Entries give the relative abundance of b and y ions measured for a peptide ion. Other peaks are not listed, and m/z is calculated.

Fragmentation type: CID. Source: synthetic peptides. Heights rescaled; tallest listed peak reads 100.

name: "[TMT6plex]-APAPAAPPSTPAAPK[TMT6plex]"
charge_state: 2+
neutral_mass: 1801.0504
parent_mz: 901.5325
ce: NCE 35
moz: [301.207, 376.276, 398.260, 450.771, 469.297, 473.328, 499.298, 544.366, 547.824, 566.350, 583.343, 615.403, 637.387, 667.388, 702.906, 708.424, 712.456, 751.432, 805.477, 813.503, 989.562, 997.588, 1090.609, 1094.641, 1165.678, 1187.662, 1236.715, 1258.699, 1329.736, 1333.768, 1404.805, 1426.789, 1501.858]
intensity: [6, 68, 9, 2, 6, 100, 4, 32, 9, 15, 6, 7, 15, 6, 8, 22, 30, 16, 81, 21, 11, 31, 16, 35, 20, 3, 30, 19, 53, 5, 7, 16, 3]
label: ["b1", "y1", "b2", "y7 2+", "b3", "y2", "y8 2+", "y3", "y9 2+", "b4", "y10 2+", "y4", "b5", "y12 2+", "y13 2+", "b6", "y5", "y14 2+", "b7", "y6", "b9", "y8", "b10", "y9", "y10", "b11", "y11", "b12", "b13", "y12", "y13", "b14", "y14"]

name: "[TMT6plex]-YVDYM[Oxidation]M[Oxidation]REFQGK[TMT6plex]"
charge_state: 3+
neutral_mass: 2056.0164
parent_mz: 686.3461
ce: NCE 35
moz: [393.234, 433.297, 561.356, 570.805, 607.329, 644.323, 708.424, 725.855, 917.428]
intensity: [1, 2, 1, 1, 23, 100, 2, 17, 2]
label: ["b1", "y2", "y3", "y7 2+", "b3", "y8 2+", "y4", "y9 2+", "b5"]

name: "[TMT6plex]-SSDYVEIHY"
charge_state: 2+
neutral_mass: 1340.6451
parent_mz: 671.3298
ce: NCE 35
moz: [319.140, 432.224, 519.261, 561.267, 580.793, 682.325, 781.393, 823.398, 910.436, 1023.520, 1025.457]
intensity: [27, 11, 17, 3, 77, 5, 10, 11, 58, 100, 2]
label: ["y2", "y3", "b3", "y4", "b8 2+", "b4", "b5", "y6", "b6", "b7", "y8"]

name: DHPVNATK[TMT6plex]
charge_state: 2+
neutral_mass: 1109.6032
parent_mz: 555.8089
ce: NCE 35
moz: [225.111, 253.093, 331.705, 350.146, 376.276, 429.766, 449.214, 477.323, 498.295, 548.361, 563.257, 634.294, 662.403, 735.342, 761.472, 858.525]
intensity: [3, 55, 1, 3, 12, 39, 9, 19, 20, 15, 1, 9, 25, 3, 7, 100]
label: ["b4 2+", "b2", "y4 2+", "b3", "y1", "y6 2+", "b4", "y2", "y7 2+", "y3", "b5", "b6", "y4", "b7", "y5", "y6"]

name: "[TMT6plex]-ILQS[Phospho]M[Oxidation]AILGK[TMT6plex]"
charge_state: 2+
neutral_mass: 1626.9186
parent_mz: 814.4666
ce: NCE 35
moz: [343.254, 365.755, 376.276, 433.297, 439.273, 456.338, 546.381, 584.397, 586.801, 643.343, 659.465, 730.502, 751.395, 877.538, 898.431, 969.468, 1044.536, 1082.552, 1172.595, 1195.636, 1252.657, 1285.679]
intensity: [58, 1, 96, 77, 1, 53, 100, 51, 26, 19, 48, 38, 33, 52, 7, 21, 19, 49, 5, 40, 28, 33]
label: ["b1", "y5 2+", "y1", "y2", "y6 2+", "b2", "y3", "b3", "y8 2+", "y9 2+", "y4", "y5", "b4", "y6", "b5", "b6", "y7", "b7", "y8", "b8", "b9", "y9"]

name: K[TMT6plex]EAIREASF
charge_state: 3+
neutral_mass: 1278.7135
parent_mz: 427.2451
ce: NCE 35
moz: [166.086, 244.158, 253.118, 279.676, 324.155, 336.218, 361.695, 397.214, 414.269, 453.198, 478.790, 487.308, 514.309, 557.825, 558.345, 609.299, 722.383, 793.420]
intensity: [21, 4, 19, 4, 2, 5, 4, 18, 11, 3, 4, 12, 73, 100, 66, 6, 3, 2]
label: ["y1", "b2 2+", "y2", "b3 2+", "y3", "b4 2+", "y6 2+", "y7 2+", "b5 2+", "y4", "b6 2+", "b2", "b7 2+", "b8 2+", "b3", "y5", "y6", "y7"]

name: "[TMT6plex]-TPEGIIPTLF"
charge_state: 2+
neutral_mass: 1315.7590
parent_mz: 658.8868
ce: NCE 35
moz: [279.170, 477.271, 590.355, 727.419, 840.503, 986.556, 1038.603]
intensity: [2, 72, 15, 17, 100, 1, 4]
label: ["y2", "y4", "y5", "b5", "b6", "y9", "b8"]

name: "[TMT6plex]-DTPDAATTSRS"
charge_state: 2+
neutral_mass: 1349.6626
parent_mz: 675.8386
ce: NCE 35
moz: [345.197, 349.183, 446.245, 450.231, 503.744, 543.298, 551.278, 622.315, 623.317, 658.325, 693.353, 729.362, 800.399, 808.380, 901.446, 905.432, 1002.494, 1006.480, 1089.526]
intensity: [28, 1, 14, 2, 1, 1, 3, 13, 37, 100, 73, 7, 13, 2, 7, 21, 2, 22, 1]
label: ["b1", "y3", "b2", "y4", "y10 2+", "b3", "y5", "y6", "b10 2+", "b4", "y7", "b5", "b6", "y8", "b7", "y9", "b8", "y10", "b9"]